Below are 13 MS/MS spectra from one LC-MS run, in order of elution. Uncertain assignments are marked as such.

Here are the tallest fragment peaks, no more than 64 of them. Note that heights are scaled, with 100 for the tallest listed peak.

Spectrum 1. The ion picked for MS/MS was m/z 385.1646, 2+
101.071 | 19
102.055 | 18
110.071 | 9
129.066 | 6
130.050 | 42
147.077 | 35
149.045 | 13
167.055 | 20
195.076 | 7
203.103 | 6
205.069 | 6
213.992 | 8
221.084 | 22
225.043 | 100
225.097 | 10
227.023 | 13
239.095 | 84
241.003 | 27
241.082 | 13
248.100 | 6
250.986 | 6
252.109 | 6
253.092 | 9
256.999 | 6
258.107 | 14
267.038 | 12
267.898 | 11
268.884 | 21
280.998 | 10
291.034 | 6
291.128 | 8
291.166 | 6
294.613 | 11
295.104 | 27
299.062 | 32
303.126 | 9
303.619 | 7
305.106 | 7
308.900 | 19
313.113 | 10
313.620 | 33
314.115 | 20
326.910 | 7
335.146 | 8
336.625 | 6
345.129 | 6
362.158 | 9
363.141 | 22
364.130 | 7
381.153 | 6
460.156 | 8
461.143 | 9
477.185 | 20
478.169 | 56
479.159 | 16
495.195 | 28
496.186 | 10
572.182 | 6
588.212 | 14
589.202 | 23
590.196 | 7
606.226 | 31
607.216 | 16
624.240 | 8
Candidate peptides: unidentified

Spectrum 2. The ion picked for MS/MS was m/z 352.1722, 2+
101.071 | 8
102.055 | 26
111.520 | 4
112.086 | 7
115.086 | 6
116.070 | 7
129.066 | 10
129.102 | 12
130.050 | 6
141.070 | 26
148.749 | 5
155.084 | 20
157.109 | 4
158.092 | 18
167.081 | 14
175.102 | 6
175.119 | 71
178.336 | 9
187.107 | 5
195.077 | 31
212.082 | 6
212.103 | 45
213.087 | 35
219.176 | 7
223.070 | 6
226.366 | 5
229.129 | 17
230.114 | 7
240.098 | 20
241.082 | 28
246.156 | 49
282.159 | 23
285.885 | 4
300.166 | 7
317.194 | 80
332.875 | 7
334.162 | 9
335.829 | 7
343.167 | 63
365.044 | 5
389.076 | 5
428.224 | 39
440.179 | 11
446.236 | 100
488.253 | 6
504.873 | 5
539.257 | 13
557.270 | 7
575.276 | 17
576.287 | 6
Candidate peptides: no confident match

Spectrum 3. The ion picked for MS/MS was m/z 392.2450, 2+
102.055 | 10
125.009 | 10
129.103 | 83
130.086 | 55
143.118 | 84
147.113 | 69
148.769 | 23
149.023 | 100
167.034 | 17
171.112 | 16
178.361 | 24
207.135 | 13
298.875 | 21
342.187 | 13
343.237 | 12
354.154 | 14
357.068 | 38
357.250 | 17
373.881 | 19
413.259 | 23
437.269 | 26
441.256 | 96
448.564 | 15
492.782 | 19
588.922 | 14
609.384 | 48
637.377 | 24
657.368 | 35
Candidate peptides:
1) RGQVPVK, tentative
Assigned peaks:
129.103,y1-H2O
130.086,y1-NH3
147.113,y1
342.187,b3
343.237,y3
413.259,a4
441.256,b4
609.384,a6
637.377,b6

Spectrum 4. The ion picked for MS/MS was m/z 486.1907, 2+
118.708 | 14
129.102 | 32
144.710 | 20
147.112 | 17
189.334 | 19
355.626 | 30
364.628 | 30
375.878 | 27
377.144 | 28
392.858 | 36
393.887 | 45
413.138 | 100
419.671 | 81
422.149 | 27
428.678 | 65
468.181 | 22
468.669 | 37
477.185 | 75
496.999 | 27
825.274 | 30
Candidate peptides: not identified

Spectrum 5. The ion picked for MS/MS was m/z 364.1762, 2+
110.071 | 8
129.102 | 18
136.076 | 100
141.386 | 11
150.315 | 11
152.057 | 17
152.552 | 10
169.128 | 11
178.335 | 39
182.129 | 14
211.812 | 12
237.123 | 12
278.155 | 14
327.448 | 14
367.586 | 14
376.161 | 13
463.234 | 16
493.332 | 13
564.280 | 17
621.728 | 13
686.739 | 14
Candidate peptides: not identified

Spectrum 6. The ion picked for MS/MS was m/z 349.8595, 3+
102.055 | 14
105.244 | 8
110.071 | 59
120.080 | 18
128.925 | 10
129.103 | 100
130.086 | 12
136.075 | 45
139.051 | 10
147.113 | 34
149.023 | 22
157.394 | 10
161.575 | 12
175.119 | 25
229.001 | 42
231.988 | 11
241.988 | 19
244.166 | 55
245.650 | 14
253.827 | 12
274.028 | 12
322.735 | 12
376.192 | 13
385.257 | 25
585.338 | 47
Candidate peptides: none found

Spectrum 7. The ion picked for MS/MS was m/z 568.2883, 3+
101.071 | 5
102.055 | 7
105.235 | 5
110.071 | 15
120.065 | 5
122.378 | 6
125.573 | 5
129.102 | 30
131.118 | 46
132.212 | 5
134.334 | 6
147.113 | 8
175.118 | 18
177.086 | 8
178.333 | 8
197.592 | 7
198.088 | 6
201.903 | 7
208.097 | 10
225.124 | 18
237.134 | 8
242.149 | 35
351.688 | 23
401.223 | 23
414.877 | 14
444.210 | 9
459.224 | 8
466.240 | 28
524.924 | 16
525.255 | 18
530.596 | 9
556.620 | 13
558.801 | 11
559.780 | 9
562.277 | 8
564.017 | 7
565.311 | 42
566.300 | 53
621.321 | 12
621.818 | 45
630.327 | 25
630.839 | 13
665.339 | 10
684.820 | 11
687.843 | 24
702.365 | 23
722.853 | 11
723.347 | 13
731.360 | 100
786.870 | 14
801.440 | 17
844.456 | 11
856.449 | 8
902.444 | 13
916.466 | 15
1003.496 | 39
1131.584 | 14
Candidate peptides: no confident match
Several fragments fit a peptide of similar m/z: LQSNQKSDVHVQYR, charge 3, m/z 567.96; its peaks: y1 175.118, b2 242.149, y3 466.240, y4 565.311, y5 702.365, y6 801.440, y7 916.466, y8 1003.496, y9 1131.584

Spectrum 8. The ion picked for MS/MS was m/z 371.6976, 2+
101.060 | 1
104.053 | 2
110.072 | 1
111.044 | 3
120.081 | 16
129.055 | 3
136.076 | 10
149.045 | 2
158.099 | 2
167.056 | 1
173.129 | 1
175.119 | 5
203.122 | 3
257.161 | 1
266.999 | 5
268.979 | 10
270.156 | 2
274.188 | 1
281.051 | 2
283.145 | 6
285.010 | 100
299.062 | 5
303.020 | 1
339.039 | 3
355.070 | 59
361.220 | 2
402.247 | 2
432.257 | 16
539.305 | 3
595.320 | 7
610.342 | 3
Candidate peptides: no peptide assigned

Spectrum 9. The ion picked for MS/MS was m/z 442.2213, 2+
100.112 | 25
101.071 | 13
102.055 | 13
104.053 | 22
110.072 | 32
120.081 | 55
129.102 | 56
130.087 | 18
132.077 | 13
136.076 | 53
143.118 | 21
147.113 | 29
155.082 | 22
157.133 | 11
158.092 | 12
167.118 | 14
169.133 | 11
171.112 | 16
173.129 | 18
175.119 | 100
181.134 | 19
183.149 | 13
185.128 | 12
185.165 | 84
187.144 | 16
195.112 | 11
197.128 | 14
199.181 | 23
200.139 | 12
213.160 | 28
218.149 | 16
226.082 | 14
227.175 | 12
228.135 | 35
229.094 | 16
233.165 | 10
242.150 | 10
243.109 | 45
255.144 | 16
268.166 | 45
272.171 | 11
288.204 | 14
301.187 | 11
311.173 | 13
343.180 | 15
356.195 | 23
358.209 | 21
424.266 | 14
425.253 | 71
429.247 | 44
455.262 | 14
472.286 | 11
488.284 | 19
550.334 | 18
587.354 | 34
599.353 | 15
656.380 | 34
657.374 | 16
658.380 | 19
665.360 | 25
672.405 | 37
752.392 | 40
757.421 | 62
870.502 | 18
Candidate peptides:
1) MSDVYLR, good
Theoretical neutral mass: 882.4269 Da
Precursor error: +1.3 ppm
Protein's organism: Vibrio cholerae
Residues the ladder does not order: V4-Y5
Assigned peaks:
104.053,imm M
136.076,imm Y
158.092,y1-NH3
175.119,y1
288.204,y2
550.334,y4
665.360,y5
752.392,y6

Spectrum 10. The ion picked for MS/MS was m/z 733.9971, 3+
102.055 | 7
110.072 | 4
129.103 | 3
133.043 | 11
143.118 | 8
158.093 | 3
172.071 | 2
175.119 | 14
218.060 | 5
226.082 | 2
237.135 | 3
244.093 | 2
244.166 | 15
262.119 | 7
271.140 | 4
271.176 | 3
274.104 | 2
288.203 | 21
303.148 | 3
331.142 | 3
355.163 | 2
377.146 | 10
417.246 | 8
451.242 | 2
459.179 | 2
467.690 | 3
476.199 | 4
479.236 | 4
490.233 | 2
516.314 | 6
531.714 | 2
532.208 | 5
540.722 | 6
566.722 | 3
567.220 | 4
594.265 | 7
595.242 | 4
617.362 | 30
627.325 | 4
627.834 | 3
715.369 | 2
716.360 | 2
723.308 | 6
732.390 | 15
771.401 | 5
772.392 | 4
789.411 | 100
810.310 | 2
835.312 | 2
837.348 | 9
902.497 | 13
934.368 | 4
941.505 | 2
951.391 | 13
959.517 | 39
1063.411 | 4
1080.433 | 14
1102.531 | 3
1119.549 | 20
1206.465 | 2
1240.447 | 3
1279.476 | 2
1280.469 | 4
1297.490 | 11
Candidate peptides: unassigned

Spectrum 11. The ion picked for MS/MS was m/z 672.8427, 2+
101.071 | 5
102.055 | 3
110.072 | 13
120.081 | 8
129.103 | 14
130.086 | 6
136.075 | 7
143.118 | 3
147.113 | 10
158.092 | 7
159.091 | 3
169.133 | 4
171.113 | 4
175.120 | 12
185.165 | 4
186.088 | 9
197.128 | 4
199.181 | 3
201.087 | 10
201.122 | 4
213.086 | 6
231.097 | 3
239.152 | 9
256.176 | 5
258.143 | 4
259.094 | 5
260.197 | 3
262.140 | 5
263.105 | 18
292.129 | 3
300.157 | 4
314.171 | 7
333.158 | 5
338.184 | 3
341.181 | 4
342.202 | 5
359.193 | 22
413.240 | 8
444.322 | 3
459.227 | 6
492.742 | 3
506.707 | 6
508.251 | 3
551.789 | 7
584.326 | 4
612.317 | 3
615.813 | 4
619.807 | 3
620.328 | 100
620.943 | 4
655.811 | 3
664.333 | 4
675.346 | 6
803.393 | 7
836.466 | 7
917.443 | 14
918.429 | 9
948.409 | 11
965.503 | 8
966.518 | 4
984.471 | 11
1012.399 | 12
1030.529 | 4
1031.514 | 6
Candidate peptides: no confident match

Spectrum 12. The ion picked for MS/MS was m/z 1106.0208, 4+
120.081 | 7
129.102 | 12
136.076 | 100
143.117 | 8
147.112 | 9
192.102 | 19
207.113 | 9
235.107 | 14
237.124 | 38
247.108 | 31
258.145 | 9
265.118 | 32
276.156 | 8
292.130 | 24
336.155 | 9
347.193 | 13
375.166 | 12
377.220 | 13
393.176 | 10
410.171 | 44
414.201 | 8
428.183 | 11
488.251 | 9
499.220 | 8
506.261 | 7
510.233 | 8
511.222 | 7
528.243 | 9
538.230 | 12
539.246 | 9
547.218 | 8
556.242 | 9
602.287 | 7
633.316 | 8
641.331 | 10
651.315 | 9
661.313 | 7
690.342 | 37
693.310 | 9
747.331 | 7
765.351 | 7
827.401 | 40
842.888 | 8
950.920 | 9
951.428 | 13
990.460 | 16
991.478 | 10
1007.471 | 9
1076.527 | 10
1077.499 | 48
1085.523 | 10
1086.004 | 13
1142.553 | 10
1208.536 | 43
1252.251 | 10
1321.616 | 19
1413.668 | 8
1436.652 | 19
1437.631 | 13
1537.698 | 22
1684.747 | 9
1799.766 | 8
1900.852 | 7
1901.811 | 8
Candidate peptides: no reliable match

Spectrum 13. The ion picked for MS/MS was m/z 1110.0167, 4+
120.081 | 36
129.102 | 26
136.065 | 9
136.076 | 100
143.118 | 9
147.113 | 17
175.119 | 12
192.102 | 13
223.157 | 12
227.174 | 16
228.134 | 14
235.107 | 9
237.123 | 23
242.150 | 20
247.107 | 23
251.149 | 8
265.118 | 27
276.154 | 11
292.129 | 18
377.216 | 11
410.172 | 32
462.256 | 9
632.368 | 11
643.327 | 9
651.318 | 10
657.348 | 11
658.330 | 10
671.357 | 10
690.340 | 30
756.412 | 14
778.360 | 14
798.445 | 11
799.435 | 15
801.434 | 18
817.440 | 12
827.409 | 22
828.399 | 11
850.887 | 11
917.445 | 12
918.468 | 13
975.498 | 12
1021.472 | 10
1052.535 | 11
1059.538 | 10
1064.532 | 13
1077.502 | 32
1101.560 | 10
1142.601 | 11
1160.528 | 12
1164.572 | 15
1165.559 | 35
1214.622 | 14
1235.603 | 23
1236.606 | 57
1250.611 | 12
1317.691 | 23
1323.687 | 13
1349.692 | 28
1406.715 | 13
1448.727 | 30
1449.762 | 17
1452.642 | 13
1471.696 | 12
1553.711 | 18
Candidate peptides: no reliable match

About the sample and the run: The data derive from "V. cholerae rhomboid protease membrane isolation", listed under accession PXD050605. This one is from Vibrio cholerae O1 biovar El Tor str. N16961. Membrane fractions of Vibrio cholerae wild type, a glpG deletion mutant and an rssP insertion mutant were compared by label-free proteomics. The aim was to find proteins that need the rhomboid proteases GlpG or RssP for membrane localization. The sample: strain: N16961; material: membrane fraction; fraction: gel band 10. The sample was digested using trypsin. The instrument used was Orbitrap Fusion Lumos.